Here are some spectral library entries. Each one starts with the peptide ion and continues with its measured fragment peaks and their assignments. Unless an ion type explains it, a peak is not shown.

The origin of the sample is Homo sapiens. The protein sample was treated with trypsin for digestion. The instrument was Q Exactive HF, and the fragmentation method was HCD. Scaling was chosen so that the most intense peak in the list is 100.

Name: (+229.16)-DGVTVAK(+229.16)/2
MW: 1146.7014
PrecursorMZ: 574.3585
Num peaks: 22
201.123 2 internal-VT
230.170 100 whole tag
240.134 2 internal-GVT-H2O
258.145 3 internal-GVT
345.197 99 b1
376.276 40 y1
402.219 8 b2
429.302 2 y2-H2O
447.313 30 y2
473.292 9 a3
501.287 9 b3
546.382 11 y3
565.353 4 p-H2O^2+
584.324 6 b4-H2O
602.335 15 b4
647.429 13 y4
673.408 6 a5
683.393 4 b5-H2O
701.403 10 b5
746.498 2 y5
772.439 6 b6
803.519 43 y6
Estimated confidence: very high

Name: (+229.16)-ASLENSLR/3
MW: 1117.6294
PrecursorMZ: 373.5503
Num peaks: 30
112.087 4 immonium R-NH3
158.092 13 y1-NH3
173.128 13 internal-SL-CO
174.087 3 internal-NS-CO
175.119 42 y1
184.072 2 internal-NS-H2O
201.123 4 internal-SL
202.082 4 internal-NS
230.170 24 whole tag
271.176 6 y2-NH3
273.212 16 a1
288.203 10 y2
301.207 47 b1
315.166 2 internal-NSL
357.224 2 y3-H2O
360.244 34 a2
370.229 18 b2-H2O
375.235 15 y3
388.239 100 b2
471.267 3 y4-H2O
472.251 14 y4-NH3
473.328 27 a3
483.313 5 b3-H2O
489.278 30 y4
501.323 25 b3
600.310 7 y5-H2O
601.293 6 y5-NH3
602.371 4 a4
618.320 5 y5
630.365 5 b4
Estimated confidence: very high

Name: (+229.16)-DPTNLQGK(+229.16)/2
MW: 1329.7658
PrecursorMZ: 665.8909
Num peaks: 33
171.113 4 internal-PT-CO
181.097 3 internal-PT-H2O
199.108 4 internal-PT
230.170 78 whole tag
295.140 7 internal-PTN-H2O
313.151 12 internal-PTN
345.197 100 b1
376.276 16 y1
426.235 6 internal-PTNL
433.297 40 y2
442.250 5 b2
515.303 4 a3
543.298 6 b3
543.346 3 y3-H2O
544.329 10 y3-NH3
554.294 3 internal-PTNLQ
561.356 26 y3
629.347 7 a4
656.885 3 p-H2O^2+
657.341 24 b4
657.376 4 p-NH3^2+
674.440 15 y4
742.430 10 a5
770.425 11 b5
771.460 3 y5-NH3
788.483 12 y5
870.488 4 a6
889.531 7 y6
898.483 9 b6
955.505 3 b7
968.572 3 y7-H2O
969.557 6 y7-NH3
986.583 48 y7
Estimated confidence: high

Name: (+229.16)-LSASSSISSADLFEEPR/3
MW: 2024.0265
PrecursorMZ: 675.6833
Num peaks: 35
120.081 25 immonium F
157.061 10 internal-SS-H2O
158.092 13 y1-NH3
159.076 9 internal-SA
173.129 9 internal-SI-CO
175.071 7 internal-SS
175.119 31 y1
187.071 8 internal-AD
201.123 11 internal-SI
230.170 65 whole tag
249.123 7 internal-FE-CO
255.145 35 y2-NH3
272.172 100 y2
274.103 10 internal-SAD
277.118 10 internal-FE
343.254 18 b1
361.136 7 internal-SSAD
401.215 12 y3
430.286 24 b2
473.328 10 a3
501.323 33 b3
530.257 14 y4
570.345 10 b4-H2O
588.355 34 b4
657.377 34 b5-H2O
677.325 33 y5
734.425 23 a6
744.409 68 b6-H2O
762.419 72 b6
790.409 37 y6
875.503 8 b7
905.435 21 y7
976.475 10 y8
1063.505 12 y9
1150.537 17 y10
Estimated confidence: very high

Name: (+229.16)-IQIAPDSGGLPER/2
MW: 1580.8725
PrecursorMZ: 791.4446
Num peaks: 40
112.087 3 immonium R-NH3
158.092 6 y1-NH3
175.119 34 y1
199.108 10 internal-PE-CO
213.087 5 internal-PD
214.155 3 internal-QI-CO
227.103 17 internal-PE
230.170 100 whole tag
242.150 3 internal-QI
287.135 5 y2-NH3
300.119 4 internal-PDS
315.259 30 a1
343.254 43 b1
384.188 43 y3-NH3
401.214 14 y3
414.162 5 internal-PDSGG
443.318 8 a2
471.313 72 b2
527.246 6 internal-PDSGGL
556.402 14 a3
584.397 31 b3
627.439 5 a4
628.341 6 y6
655.434 34 b4
697.361 3 y7-H2O
715.373 83 y7
813.373 3 y8-NH3
830.400 4 y8
867.514 10 b6
910.426 3 y9-NH3
927.453 19 y9
998.490 19 y10
1011.568 3 b8
1068.588 13 b9
1111.574 12 y11
1153.677 4 a10
1181.673 4 b10
1221.621 4 y12-H2O
1222.608 10 y12-NH3
1239.632 13 y12
Estimated confidence: very high